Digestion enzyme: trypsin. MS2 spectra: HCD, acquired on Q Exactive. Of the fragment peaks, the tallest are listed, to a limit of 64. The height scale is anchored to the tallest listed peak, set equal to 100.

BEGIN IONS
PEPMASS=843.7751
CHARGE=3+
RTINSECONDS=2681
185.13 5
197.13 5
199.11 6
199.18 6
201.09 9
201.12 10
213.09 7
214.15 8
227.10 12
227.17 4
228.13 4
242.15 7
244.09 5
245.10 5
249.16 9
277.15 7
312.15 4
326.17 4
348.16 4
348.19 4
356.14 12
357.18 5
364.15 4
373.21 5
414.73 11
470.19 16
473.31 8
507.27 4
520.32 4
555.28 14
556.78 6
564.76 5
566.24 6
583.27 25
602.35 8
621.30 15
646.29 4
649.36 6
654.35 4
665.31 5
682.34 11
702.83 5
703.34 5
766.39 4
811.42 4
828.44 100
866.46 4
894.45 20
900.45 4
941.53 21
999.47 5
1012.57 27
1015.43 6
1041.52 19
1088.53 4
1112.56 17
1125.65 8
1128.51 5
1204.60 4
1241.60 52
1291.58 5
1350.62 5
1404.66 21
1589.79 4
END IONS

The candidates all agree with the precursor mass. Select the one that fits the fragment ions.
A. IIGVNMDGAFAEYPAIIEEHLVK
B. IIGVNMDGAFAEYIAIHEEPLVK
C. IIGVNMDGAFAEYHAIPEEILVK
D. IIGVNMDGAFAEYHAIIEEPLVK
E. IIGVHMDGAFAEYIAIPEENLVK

Option E: IIGVHMDGAFAEYIAIPEENLVK. The b and y ion matches total 1 for A, 1 for B, 2 for C, 1 for D and 18 for E.

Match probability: 99%
Annotated peaks: 185.13 is internal-IA, 199.11 is internal-PE-CO, 199.18 is a2, 201.09 is internal-AE, 227.10 is internal-PE, 227.17 is b2, 228.13 is internal-NL, 244.09 is internal-EN, 249.16 is internal-YI-CO, 277.15 is internal-YI, 348.16 is internal-FAE, 348.19 is internal-YIA, 356.14 is internal-PEE, 357.18 is internal-ENL, 364.15 is internal-AEY, 414.73 is y7++, 470.19 is internal-PEEN, 473.31 is y4, 520.32 is b5, 556.78 is b11++, 583.27 is internal-PEENL, 602.35 is y5, 621.30 is b12++, 682.34 is internal-PEENLV, 702.83 is b13++, 703.34 is b13++ isotope, 766.39 is b7, 811.42 is y7-NH3, 828.44 is y7, 866.46 is a9, 894.45 is b9, 941.53 is y8, 1012.57 is y9, 1041.52 is b10, 1112.56 is b11, 1125.65 is y10, 1241.60 is b12, 1404.66 is b13